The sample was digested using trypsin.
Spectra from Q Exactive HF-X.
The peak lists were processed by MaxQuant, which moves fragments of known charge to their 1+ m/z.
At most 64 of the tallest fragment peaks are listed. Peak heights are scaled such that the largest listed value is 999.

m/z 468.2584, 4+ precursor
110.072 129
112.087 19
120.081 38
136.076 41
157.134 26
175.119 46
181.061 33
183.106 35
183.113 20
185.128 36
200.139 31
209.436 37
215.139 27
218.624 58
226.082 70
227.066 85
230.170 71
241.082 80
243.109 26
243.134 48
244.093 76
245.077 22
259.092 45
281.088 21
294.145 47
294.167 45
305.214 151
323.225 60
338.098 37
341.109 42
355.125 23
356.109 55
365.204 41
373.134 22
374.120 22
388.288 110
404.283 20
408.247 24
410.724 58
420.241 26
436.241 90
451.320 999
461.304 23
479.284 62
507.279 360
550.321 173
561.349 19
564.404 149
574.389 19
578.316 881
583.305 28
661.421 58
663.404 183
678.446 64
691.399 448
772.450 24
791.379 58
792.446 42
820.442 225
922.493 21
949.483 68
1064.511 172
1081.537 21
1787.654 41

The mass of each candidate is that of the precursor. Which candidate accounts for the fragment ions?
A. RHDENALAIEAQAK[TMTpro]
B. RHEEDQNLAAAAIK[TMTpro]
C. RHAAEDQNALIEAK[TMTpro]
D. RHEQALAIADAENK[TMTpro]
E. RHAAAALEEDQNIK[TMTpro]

E, which is RHAAAALEEDQNIK[TMTpro]. Match counts for b and y ions: 2 for A, 3 for B, 6 for C, 2 for D and 15 for E.

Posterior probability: 0.99
Interpreted peaks: 110.072 (immonium H), 112.087 (immonium R-17), 157.134 (int(AL-28)), 183.106 (b3^2), 185.128 (int(AL)), 215.139 (int(LE-28)), 218.624 (b4^2), 227.066 (int(ED-18)), 241.082 (int(EE-18)), 243.109 (int(QN)), 243.134 (int(LE)), 244.093 (int(DQ)), 245.077 (int(ED)), 259.092 (int(EE)), 294.167 (b2), 305.214 (cleaved tag), 355.125 (int(EDQ-18)), 356.109 (int(EED-18)), 365.204 (b3), 373.134 (int(EDQ)), 374.120 (int(EED)), 408.247 (a4), 410.724 (b8^2), 436.241 (b4), 451.320 (y1), 479.284 (a5), 507.279 (b5), 550.321 (a6), 564.404 (y2), 578.316 (b6), 661.421 (y3-17), 663.404 (a7), 678.446 (y3), 691.399 (b7), 792.446 (a8), 820.442 (b8), 949.483 (b9), 1064.511 (b10)